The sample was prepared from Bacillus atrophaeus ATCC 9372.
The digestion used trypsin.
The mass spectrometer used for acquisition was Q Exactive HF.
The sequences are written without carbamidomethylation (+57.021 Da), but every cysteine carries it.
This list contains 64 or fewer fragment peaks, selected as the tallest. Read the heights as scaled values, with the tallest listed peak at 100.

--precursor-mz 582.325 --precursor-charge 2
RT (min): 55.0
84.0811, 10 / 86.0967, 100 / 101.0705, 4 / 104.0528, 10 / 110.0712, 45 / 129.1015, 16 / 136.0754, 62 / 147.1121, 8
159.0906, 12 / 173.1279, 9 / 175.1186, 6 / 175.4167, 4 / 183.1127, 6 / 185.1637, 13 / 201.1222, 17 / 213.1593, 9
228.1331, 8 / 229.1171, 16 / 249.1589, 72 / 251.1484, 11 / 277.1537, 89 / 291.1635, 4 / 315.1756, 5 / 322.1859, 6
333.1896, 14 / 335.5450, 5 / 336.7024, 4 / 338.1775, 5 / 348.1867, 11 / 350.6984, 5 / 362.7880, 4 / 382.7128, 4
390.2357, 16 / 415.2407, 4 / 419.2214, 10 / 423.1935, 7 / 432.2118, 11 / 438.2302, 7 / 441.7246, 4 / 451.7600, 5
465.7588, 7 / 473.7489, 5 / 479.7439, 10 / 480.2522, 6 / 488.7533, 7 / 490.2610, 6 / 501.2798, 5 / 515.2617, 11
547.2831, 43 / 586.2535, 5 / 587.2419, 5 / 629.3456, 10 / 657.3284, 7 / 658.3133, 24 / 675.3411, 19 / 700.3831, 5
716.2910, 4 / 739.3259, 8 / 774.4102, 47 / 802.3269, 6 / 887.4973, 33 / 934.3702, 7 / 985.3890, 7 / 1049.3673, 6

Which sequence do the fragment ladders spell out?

Precursor: m/z 582.325; charge: 2+; neutral mass: 1162.635 Da.

The y ions, taken from the C-terminus, build up from water plus a proton (19.018):
y1 147.1121: +128.0943 = K
y3 291.1635: +144.0514 = possibly G + S (order not shown)
y4 348.1867: +57.0232 = G
y5 419.2214: +71.0347 = A
y6 490.2610: +71.0396 = A
y7 547.2831: +57.0221 = G
y8 675.3411: +128.0580 = Q
y9 774.4102: +99.0691 = V
y10 887.4973: +113.0871 = L/I
Taking the last y ion from MH+ leaves 276.15 = possibly L/I + Y (order not shown)

The b series is read from the N-terminus and starts from a proton (1.007):
b2 277.1537: +276.1464 = possibly L/I + Y (order not shown)
b3 390.2357: +113.0820 = L/I

Reading, N- to C-terminus: [276.1464]LVQGAAG[144.0514]K (unresolved stretches are given as masses). L stands for leucine or isoleucine, which have the same mass.

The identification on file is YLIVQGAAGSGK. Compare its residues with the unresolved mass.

YL weighs 276.147, for the gap of 276.1464.
SG weighs 144.053, for the gap of 144.0514.
Calculated mass 1162.635 Da; observed 1162.635 Da.

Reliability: very high, 99%
Matched peaks: imm(K-NH3) at 84.08, imm(L/I) at 86.10, imm(Q) at 101.07, y1-H2O at 129.10, imm(Y) at 136.08, y1 at 147.11, IV-CO internal at 185.16, IV internal at 213.16, VQ internal at 228.13, a2 at 249.16, b2 at 277.15, y3 at 291.16, y8++ at 338.18, y4 at 348.19, b3 at 390.24, y5 at 419.22, y6 at 490.26, y7 at 547.28, y8-H2O at 657.33, y8-NH3 at 658.31, y8 at 675.34, y9 at 774.41, y10 at 887.50